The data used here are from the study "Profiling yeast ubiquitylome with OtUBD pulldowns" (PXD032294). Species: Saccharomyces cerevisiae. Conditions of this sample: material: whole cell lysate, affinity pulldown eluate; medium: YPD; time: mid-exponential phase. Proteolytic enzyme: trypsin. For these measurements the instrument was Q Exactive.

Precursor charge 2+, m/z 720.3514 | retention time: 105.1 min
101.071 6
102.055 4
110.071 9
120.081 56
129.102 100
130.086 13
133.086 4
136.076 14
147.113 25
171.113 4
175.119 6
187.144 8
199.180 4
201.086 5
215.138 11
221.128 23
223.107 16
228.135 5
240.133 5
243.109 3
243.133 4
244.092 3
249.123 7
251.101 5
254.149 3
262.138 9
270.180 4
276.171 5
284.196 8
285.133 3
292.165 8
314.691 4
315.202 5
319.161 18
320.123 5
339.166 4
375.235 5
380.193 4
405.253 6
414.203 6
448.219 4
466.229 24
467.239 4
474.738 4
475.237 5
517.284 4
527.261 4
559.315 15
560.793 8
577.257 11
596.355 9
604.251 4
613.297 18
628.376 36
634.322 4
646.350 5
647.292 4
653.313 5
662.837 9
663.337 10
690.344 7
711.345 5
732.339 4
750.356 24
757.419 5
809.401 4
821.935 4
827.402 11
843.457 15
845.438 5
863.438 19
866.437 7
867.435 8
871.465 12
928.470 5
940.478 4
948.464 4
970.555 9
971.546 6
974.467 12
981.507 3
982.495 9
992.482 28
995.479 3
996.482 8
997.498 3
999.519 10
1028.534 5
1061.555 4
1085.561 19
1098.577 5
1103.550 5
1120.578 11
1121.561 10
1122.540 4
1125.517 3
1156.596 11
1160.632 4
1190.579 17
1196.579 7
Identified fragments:
  147.113 y1 +K
  262.138 y2 +D
  319.161 y3 +G
  466.229 y4 +F
  613.297 y5 +F
  750.356 y6 +H
  863.438 y7 +I
  992.482 y8 +E
  1120.578 y9 +K
  560.793 y9²⁺
  634.322 y10²⁺ +F
  662.837 y11²⁺ +G
  320.123 b3 +DGF
  448.219 b4 +K
  577.257 b5 +E
  690.344 b6 +I
  827.402 b7 +H
  414.203 b7²⁺
  974.467 b8 +F
  647.292 b11²⁺ +FGD
  129.102 y1-H2O
  130.086 y1-NH3
  732.339 y6-H2O
  711.345 precursor-H2O²⁺
  380.193 int EIH
  527.261 int EIHF
  102.055 Imm-E
  110.071 Imm-H
  120.081 Imm-F
  663.337 y11²⁺ iso1
Match: DGFKEIHFFGDK, 99%
Molecular formula: C68H94N16O19
Precursor error: +0.1 ppm
Backbone bonds with an ion: 11 of 11
From protein: Phosphomannomutase (SEC53, P07283)
Location: 206-217
Organism: Saccharomyces cerevisiae
Neutral mass: 1438.688 Da
Order not fixed by the main ion series: none